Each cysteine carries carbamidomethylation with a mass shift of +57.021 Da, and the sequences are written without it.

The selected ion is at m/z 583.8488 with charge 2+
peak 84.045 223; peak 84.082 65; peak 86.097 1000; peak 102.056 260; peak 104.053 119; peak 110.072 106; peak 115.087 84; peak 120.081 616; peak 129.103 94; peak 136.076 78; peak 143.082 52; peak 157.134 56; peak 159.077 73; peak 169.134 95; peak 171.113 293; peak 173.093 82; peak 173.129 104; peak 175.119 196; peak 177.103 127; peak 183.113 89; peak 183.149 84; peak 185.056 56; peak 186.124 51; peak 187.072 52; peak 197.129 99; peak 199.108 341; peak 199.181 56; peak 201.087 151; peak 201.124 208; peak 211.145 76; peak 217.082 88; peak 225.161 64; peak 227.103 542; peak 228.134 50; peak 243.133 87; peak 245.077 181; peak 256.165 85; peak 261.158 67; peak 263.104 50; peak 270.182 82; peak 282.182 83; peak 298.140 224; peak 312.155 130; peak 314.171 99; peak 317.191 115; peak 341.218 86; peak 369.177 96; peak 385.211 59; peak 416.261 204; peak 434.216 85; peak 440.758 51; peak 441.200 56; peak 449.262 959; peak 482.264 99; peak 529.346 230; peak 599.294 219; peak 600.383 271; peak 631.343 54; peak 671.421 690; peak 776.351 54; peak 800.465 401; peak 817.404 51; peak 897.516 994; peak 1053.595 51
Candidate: LGVPEAALVAAR (confident)
Mods: none
Bonds covered: 9 of 11
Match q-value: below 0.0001
Protein: Hemin-degrading family protein (Pden_4202, A1B9S2)
Organism: Paracoccus denitrificans
Precursor neutral mass: 1165.683 Da
Order not fixed by the main ion series: L1-G2
Assigned peaks:
84.045  imm E-H2O
86.097  imm L/I
102.056  imm E
115.087  int. AA-CO
143.082  int. AA
169.134  int. VP-CO
171.113  b2
173.093  int. EA-CO
175.119  y1
197.129  int. VP
199.108  int. PE-CO
201.087  int. EA
227.103  int. PE
256.165  int. AAL
270.182  b3
298.140  int. PEA
317.191  y3
369.177  int. PEAA
385.211  int. EAAL
416.261  y4
449.262  y9++
482.264  int. PEAAL
529.346  y5
600.383  y6
671.421  y7
800.465  y8
897.516  y9

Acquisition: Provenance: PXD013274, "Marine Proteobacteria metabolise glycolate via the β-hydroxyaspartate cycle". Sampled organism(s): Paracoccus denitrificans PD1222. The sample: strain: PD1222; material: cells; time: mid-exponential phase; extract: SDS lysate, tryptic peptides (SP3). The proteins were cleaved with trypsin. The measurements were made on Q Exactive.